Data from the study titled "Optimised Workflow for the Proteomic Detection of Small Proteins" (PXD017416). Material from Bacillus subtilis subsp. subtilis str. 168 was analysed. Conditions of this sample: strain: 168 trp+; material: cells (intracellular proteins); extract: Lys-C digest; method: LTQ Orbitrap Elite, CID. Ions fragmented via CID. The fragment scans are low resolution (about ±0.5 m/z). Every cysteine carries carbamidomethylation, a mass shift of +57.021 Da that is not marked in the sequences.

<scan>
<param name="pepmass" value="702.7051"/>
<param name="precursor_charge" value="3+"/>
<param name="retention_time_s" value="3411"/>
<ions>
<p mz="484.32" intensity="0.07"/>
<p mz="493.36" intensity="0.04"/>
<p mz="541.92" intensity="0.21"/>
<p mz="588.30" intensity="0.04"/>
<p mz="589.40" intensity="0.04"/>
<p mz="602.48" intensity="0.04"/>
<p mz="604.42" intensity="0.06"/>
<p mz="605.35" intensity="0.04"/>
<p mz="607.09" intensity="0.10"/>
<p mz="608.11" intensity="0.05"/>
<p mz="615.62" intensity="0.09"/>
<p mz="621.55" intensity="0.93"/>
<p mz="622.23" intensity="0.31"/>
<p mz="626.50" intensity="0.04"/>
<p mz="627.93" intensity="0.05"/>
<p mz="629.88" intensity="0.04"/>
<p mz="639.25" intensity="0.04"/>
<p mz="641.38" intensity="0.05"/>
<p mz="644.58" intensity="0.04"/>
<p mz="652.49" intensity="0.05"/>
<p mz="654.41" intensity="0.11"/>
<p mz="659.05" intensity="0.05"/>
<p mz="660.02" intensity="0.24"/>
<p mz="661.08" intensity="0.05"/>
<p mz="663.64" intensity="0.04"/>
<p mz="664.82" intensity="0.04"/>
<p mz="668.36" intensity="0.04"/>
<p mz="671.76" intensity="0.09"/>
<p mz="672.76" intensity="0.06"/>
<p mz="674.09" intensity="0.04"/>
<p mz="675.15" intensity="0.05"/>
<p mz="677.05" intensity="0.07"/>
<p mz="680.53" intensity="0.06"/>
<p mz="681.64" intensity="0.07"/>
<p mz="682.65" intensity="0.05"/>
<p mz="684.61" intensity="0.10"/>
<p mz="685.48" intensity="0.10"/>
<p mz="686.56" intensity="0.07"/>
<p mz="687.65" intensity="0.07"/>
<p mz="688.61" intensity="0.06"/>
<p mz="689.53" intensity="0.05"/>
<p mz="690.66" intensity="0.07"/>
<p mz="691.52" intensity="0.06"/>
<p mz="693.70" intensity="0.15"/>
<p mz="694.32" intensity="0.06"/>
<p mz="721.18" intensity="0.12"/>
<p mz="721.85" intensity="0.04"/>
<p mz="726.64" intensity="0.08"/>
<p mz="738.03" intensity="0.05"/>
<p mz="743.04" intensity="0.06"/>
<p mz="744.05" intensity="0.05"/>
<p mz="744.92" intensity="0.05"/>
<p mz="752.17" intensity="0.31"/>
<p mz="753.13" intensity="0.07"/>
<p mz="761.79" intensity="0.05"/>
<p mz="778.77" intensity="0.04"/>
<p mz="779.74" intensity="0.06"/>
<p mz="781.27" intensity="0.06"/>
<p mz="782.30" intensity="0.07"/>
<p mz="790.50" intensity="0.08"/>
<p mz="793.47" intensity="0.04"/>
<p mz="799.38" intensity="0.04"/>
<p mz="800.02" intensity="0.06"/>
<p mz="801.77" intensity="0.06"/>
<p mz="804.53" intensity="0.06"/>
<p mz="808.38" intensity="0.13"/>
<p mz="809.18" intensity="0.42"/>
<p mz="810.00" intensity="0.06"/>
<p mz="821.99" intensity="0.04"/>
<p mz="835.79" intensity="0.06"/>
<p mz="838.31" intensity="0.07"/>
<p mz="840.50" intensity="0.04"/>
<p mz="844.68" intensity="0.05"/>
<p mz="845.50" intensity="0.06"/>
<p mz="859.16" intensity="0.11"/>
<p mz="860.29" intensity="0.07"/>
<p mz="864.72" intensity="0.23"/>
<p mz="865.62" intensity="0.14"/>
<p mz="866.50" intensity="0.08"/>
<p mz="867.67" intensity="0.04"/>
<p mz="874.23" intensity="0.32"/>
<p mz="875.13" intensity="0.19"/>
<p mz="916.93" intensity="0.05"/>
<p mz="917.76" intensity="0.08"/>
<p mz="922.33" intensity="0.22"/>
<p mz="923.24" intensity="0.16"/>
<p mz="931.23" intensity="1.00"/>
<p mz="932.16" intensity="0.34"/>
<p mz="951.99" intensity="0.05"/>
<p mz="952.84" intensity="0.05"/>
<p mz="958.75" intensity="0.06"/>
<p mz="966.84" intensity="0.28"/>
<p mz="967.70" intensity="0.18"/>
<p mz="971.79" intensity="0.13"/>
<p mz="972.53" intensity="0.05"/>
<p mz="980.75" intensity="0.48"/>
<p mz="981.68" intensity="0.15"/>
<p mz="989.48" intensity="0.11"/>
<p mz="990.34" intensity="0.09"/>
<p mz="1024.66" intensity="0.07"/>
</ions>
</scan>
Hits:
  EDLARLLRDYQELMNVK: 0.99
Elemental formula: C91H152N26O29S; Precursor mass error: -0.2 ppm; Cleavages seen: 8 of 16; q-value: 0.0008; Protein: Keratin, type II cytoskeletal 2 epidermal (KRT2, P35908); Precursor neutral mass: 2105.093 Da
Fragment annotation: 541.92 = b9++, 604.42 = y5, 621.55 = y15+++, 660.02 = y16+++, 752.17 = b12++, 808.38 = b13++, 874.23 = b14++, 931.23 = b15++, 980.75 = b16++, 989.48 = y16++